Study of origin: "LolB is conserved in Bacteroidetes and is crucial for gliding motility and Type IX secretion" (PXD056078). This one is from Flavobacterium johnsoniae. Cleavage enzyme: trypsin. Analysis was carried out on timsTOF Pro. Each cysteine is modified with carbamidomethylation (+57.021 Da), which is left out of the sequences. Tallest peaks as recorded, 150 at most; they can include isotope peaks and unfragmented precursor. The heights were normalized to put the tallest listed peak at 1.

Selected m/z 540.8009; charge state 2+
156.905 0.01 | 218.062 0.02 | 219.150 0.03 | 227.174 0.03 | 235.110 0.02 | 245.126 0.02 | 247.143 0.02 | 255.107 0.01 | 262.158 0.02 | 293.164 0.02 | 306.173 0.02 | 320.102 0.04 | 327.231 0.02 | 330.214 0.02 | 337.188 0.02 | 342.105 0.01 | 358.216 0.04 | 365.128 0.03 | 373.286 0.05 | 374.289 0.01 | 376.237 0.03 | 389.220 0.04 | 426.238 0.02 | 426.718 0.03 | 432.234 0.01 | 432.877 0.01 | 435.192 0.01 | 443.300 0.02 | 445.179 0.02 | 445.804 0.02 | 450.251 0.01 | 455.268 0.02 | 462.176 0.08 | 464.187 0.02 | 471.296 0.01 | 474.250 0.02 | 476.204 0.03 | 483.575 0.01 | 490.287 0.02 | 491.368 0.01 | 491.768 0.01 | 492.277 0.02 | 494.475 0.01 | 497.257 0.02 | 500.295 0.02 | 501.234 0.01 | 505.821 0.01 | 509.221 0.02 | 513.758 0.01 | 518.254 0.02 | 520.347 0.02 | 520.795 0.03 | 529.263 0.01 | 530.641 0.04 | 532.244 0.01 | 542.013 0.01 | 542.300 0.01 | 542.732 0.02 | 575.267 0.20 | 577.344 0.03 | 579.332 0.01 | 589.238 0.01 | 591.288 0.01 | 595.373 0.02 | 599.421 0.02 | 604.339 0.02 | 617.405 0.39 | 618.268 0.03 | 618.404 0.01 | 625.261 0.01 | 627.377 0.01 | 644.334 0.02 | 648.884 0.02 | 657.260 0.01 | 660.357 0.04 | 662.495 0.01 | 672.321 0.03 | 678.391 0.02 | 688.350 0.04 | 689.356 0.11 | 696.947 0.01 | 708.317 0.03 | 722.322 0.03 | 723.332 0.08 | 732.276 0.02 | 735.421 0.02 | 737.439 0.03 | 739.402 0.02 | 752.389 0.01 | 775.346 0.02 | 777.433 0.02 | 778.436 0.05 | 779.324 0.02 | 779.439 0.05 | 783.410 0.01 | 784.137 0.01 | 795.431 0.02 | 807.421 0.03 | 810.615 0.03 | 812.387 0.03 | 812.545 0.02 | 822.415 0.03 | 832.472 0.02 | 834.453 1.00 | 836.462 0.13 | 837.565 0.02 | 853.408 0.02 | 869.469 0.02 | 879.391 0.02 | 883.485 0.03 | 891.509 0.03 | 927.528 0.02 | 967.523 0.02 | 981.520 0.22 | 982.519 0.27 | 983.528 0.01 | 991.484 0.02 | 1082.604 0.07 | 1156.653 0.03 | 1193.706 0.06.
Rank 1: VFGCPFLLK (prob. 0.99)
Calculated monoisotopic mass: 1079.5838 Da | Backbone bonds with an ion: 6 of 8 | Observed mass: 1079.587 Da
Peak annotations:
219.150: a2
227.174: internal LL
245.126: internal PF
247.143: b2
365.128: internal FGC
373.286: y3
374.289: y3+i
389.220: y6²⁺
471.296: internal PFLL
520.347: y4
617.405: y5
618.404: y5+i
708.317: b6
777.433: y6
834.453: y7
981.520: y8